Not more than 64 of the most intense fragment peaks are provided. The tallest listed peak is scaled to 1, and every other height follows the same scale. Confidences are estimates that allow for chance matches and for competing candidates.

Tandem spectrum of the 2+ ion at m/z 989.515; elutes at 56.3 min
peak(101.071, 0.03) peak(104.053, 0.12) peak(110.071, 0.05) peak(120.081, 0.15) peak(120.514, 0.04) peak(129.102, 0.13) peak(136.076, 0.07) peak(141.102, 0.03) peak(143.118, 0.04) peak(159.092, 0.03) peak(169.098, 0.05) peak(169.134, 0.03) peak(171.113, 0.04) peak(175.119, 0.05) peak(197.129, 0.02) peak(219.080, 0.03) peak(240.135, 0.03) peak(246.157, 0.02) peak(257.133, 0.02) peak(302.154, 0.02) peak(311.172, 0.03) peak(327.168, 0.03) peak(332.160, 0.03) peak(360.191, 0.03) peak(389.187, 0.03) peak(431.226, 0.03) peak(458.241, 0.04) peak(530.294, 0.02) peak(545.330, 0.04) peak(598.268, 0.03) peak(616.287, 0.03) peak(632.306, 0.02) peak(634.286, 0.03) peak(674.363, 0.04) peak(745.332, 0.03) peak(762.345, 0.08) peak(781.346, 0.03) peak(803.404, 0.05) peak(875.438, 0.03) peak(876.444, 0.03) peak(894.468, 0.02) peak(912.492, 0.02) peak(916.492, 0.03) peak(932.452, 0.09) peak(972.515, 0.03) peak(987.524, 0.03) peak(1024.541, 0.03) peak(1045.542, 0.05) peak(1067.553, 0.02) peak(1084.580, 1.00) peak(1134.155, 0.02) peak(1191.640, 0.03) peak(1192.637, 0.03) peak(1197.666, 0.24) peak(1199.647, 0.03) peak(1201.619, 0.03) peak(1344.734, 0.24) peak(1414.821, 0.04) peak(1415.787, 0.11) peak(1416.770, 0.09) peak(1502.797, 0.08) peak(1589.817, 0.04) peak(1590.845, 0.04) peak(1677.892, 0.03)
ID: GLMSSSAFLPALEEWLAR
Estimated probability: 0.99
PTMs: none
Chemical formula: C90H140N22O26S
Calculated monoisotopic mass: 1977.0030 Da
Intensity explained: 63%
Cleavages seen: 14 of 17
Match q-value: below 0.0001
Species: Akkermansia muciniphila
Neutral mass: 1977.015 Da
Peak assignments: 1084.580 [y9], 1197.666 [y10], 1344.734 [y11], 120.081 [immonium F], 104.053 [immonium M], 1415.787 [y12], 1502.797 [y13], 175.119 [y1], 803.404 [y6], 169.098 [int(PA)], 171.113 [b2], 143.118 [a2], 674.363 [y5], 1589.817 [y14], 781.346 [b8], 987.524 [y8], 634.286 [b7], 916.492 [y7], 159.092 [immonium W], 389.187 [b4], 141.102 [int(PA-28)], 219.080 [int(MS)], 1067.553 [y9-17], 302.154 [b3], 246.157 [y2]

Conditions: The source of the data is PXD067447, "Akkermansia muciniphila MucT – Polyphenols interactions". The biological material was derived from Akkermansia muciniphila ATCC BAA-835. The sample: strain: MucT (ATCC BAA-835); material: cells; medium: basal medium; treatment: vehicle control; time: 21 h. The protease used was trypsin. Instrument: Orbitrap Exploris 480; fragmentation: HCD.